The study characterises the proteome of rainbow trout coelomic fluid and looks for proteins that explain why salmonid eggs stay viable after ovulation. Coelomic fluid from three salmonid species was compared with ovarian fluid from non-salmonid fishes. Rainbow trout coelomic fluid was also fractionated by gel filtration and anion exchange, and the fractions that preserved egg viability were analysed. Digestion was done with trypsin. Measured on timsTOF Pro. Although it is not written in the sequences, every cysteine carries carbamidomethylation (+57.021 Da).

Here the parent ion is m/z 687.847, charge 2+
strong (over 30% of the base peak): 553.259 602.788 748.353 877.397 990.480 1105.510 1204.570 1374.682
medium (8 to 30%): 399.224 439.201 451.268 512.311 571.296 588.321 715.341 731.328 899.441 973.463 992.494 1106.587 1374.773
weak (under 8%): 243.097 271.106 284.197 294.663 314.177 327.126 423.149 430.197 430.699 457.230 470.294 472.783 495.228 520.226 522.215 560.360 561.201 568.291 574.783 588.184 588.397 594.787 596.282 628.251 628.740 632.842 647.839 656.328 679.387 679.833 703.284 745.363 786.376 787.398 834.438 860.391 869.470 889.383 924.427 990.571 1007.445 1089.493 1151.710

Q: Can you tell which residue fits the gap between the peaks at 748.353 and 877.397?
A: Delta = 129.044; match: glutamate (E) (residue mass 129.043).

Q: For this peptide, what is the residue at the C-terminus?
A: Arginine, written R.

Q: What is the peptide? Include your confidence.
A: AVVDIECHYLR 99%

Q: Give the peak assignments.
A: 430.197 y6-H2O++ | 439.201 y6++ | 451.268 y3 | 457.230 int VDIE | 553.259 y8++ | 571.296 y4-NH3 | 588.321 y4 | 602.788 y9++ | 731.328 y5-NH3 | 748.353 y5 | 877.397 y6 | 924.427 b8 | 973.463 y7-NH3 | 990.480 y7 | 1105.510 y8 | 1204.570 y9 | 1374.682 parent

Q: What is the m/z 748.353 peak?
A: The ion y5 accounts for m/z 748.353: the last 5 residues (CHYLR), charge 1+.